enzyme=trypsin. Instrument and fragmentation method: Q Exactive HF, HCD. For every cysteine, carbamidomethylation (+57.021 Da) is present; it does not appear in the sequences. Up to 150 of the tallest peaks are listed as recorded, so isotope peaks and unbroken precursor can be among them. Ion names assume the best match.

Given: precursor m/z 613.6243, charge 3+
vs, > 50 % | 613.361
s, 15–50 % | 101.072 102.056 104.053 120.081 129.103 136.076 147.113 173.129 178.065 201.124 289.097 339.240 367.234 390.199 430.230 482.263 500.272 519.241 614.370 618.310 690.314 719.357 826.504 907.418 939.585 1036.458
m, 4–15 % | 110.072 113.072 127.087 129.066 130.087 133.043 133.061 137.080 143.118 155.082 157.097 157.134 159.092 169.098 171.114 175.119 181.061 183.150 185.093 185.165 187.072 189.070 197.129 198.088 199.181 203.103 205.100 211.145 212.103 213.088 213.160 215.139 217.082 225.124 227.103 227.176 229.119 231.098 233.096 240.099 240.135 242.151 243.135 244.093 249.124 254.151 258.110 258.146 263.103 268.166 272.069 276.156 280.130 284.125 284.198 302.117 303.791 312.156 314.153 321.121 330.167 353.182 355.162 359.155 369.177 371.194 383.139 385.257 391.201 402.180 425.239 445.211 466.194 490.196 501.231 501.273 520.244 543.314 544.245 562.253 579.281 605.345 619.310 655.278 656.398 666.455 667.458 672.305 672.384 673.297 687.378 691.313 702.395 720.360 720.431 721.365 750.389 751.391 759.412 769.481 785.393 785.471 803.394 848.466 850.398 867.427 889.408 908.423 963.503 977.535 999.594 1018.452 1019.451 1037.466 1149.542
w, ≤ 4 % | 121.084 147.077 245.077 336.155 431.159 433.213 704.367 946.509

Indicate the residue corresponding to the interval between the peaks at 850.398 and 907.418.
The difference is 57.020, which corresponds to glycine (G), residue mass 57.021.

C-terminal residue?
The residue is lysine (K).

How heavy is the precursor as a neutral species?
By the relation M = (m/z − 1.00728) × 3, M is 1837.851 Da.

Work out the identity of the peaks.
101.07 → Imm-Q
102.06 → Imm-E
104.05 → Imm-M
129.10 → y1-H2O
130.09 → y1-NH3
147.11 → y1
173.13 → a2
201.12 → b2
258.15 → y2-H2O
276.16 → y2
312.16 → TVE-H2O internal
314.15 → b3-H2O
330.17 → TVE internal
353.18 → EQI-H2O internal
359.16 → TEQ internal
371.19 → EQI internal
390.20 → y3
391.20 → y3 M+1
433.21 → b4
445.21 → y8-H2O++
490.20 → MTEQ internal
501.23 → y4-H2O
519.24 → y4
520.24 → y4 M+1
544.25 → b5-H2O
562.25 → b5
618.31 → y5
619.31 → y5 M+1
672.31 → b6-H2O
690.31 → b6
691.31 → b6 M+1
719.36 → y6
720.36 → y6 M+1
721.37 → y6 M+2
785.39 → b7-H2O
803.39 → b7
850.40 → y7
889.41 → y8-H2O
907.42 → y8
908.42 → y8 M+1
1018.45 → y9-H2O
1019.45 → y9-H2O M+1
1036.46 → y9
1037.47 → y9 M+1
1149.54 → y10

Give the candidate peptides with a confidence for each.
LSMTEQIEGMTVENEK
Match probability: 99%

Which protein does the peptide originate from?
Rootletin-like isoform X1 (LOC116290534, A0A6P8HCS5, Actinia tenebrosa), residues 659 to 674.

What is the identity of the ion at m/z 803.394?
m/z 803.394, ion b7, the first 7 residues (LSMTEQI), charge 1+.

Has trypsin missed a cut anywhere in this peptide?
Zero.

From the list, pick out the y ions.
y1, y2, y3, y4, y5, y6, y7, y8, y9 and y10.